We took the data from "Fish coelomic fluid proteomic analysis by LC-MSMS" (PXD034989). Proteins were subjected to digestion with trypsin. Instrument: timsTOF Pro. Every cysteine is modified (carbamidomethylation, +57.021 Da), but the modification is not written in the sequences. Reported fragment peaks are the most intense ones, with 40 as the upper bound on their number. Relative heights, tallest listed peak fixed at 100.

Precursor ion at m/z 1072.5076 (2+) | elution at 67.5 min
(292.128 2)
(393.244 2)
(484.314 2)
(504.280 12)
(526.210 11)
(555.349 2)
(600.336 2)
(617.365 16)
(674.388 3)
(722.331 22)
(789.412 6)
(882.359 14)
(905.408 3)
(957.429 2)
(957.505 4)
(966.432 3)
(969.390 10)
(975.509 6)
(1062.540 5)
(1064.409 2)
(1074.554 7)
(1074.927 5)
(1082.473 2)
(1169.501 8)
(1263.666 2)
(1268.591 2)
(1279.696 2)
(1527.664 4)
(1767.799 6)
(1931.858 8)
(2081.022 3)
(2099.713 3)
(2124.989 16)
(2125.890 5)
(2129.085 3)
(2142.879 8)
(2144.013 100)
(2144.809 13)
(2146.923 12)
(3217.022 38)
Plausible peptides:
#1 VIYQIGDSVSLSCPVGM[+15.9949]M[+15.9949]R [0.99]
Chemical formula: C90H150N24O30S3
Bond coverage: 11 of 18
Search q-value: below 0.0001
Neutral mass: 2143.001 Da
Stretches of unproven order: V1-I2, Y3-Q4, S8-V9, P14-V15, G16-R19
Fragment annotation:
* 504.280 = b4
* 526.210 = y4
* 600.336 = b5-NH3
* 617.365 = b5
* 674.388 = b6
* 722.331 = y6
* 789.412 = b7
* 882.359 = y7
* 957.429 = y17-H2O++
* 957.505 = b9-H2O
* 966.432 = y17++
* 969.390 = y8
* 975.509 = b9
* 1062.540 = b10
* 1082.473 = y9
* 1169.501 = y10
* 1527.664 = y14
* 1931.858 = y17
* 2144.013 = precursor